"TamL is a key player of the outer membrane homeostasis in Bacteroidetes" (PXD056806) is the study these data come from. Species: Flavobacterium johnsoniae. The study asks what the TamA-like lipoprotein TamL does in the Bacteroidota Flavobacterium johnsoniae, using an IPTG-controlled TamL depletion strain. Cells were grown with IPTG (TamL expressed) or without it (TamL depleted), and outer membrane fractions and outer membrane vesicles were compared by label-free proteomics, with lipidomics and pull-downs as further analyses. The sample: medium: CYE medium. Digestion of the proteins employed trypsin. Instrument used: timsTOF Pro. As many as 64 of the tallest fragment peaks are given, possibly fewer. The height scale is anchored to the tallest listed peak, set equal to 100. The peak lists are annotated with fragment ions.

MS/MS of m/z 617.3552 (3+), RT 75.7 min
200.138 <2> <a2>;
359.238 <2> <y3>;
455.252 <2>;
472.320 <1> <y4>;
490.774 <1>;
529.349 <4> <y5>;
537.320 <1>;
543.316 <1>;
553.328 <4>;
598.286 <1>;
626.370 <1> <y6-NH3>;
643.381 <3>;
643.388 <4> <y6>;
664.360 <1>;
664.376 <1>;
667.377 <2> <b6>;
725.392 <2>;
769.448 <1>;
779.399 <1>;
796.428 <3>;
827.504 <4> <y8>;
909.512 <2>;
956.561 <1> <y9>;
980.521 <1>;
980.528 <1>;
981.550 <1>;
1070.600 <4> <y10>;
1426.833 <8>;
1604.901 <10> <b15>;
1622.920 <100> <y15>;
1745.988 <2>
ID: NIPVDKLNEIANGLLAR
Certainty: secure
PTMs: none | Calculated mass: 1849.0421 Da | Backbone bonds with an ion: 10 of 16 | Precursor neutral mass: 1849.044 Da | Residues whose order the peaks leave open: N1-I2, P3-K6, I10-A11, A16-R17